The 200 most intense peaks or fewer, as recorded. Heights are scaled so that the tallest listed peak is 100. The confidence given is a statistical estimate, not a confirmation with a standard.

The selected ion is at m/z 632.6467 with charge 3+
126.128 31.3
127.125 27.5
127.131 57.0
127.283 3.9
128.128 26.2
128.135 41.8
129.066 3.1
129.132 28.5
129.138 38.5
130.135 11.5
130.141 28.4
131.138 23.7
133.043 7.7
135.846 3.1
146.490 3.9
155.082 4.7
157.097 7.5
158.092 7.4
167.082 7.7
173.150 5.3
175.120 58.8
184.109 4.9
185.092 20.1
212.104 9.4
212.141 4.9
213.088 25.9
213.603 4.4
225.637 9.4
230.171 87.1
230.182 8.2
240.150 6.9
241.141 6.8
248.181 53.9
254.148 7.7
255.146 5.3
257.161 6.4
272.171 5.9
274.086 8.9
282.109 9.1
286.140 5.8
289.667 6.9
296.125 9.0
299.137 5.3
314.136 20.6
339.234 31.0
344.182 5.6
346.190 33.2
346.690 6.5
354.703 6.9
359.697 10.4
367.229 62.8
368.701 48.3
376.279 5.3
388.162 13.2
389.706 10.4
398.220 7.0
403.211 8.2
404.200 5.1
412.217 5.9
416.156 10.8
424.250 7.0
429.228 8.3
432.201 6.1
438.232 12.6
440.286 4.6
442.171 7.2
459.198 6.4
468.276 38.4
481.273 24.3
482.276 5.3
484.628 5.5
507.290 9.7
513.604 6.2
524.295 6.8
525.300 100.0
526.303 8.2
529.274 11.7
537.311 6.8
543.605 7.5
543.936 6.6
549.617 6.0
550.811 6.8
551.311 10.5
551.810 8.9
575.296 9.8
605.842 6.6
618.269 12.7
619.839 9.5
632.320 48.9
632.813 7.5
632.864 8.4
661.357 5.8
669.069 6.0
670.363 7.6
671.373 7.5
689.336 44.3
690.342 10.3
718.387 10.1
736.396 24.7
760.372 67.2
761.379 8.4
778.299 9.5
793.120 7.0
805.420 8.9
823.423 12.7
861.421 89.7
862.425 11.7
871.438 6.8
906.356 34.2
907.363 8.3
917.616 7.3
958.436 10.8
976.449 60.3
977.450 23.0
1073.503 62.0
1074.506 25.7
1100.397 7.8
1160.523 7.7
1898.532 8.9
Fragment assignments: [(126.128, "reporter ion"), (127.125, "reporter ion"), (127.131, "reporter ion"), (128.128, "reporter ion"), (128.135, "reporter ion"), (129.132, "reporter ion"), (129.138, "reporter ion"), (130.135, "reporter ion"), (130.141, "reporter ion"), (131.138, "reporter ion"), (155.082, "internal GP"), (157.097, "internal SP-CO"), (158.092, "y1-NH3"), (167.082, "internal SP-H2O"), (175.120, "y1"), (184.109, "internal PN-CO"), (185.092, "internal SP"), (212.104, "internal PN"), (213.088, "internal PD"), (225.637, "b2-H2O^2"), (230.171, "whole tag"), (254.148, "b3-H2O^2"), (257.161, "y2-NH3"), (296.125, "internal PDT-H2O"), (299.137, "internal PNS"), (314.136, "internal PDT"), (339.234, "a1"), (359.697, "b5-H2O^2"), (367.229, "b1"), (368.701, "b5^2"), (403.211, "b6-H2O^2"), (412.217, "b6^2"), (416.156, "internal ND[Dehydrated]GF"), (440.286, "a2"), (468.276, "b2"), (507.290, "b3-H2O"), (525.300, "b3"), (526.303, "b3+i"), (575.296, "y5"), (689.336, "y6"), (690.342, "y6+i"), (718.387, "b5-H2O"), (736.396, "b5"), (760.372, "y7"), (761.379, "y7+i"), (805.420, "b6-H2O"), (823.423, "b6"), (861.421, "y8"), (862.425, "y8+i"), (958.436, "y9-H2O"), (976.449, "y9"), (977.450, "y9+i"), (1073.503, "y10"), (1074.506, "y10+i")]
Hits: {"[TMT6plex]-HTGPNSPDTAND[Dehydrated]GFVR": "probable, 85%"}
Modifications: a TMT 6/10/11-plex tag on the N-terminus and dehydration on D12; Calculated monoisotopic mass: 1894.9125 Da; Precursor mass error: +3.1 ppm; Matched intensity: 69%; Cleavages seen: 11 of 15; Precursor neutral mass: 1894.918 Da; Residues the ladder does not order: P4-N5, D12-V15

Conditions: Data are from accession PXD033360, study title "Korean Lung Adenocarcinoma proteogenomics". Sample from Homo sapiens. Recorded for this sample: material: lung tissue; clinical group: never-smoker lung adenocarcinoma without EGFR or ALK alteration; extract: tryptic peptides, high-pH reversed-phase fraction, global proteome; fraction: 16. Enzymatic digestion was performed using trypsin. Instrument = Q Exactive; fragmentation = HCD.